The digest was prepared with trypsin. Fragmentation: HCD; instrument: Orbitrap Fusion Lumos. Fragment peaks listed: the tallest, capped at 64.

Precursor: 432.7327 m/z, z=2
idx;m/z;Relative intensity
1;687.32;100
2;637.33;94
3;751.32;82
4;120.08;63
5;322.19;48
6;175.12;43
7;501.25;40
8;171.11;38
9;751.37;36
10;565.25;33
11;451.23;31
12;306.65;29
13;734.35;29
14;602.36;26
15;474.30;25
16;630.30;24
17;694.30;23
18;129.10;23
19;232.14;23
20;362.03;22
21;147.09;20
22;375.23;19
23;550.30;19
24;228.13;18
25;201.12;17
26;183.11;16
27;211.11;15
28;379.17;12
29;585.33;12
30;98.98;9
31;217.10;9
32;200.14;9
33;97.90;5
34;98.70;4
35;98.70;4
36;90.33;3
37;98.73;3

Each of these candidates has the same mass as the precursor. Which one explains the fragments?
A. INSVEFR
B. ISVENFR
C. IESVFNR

A
Matched b and y ions by option: 7 for A, 4 for B and 2 for C.

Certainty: 99%
Annotated peaks: 120.08 immonium F, 175.12 y1, 200.14 a2, 211.11 b2-17, 228.13 b2, 322.19 y2, 451.23 y3, 550.30 y4, 637.33 y5, 734.35 y6-17, 751.37 y6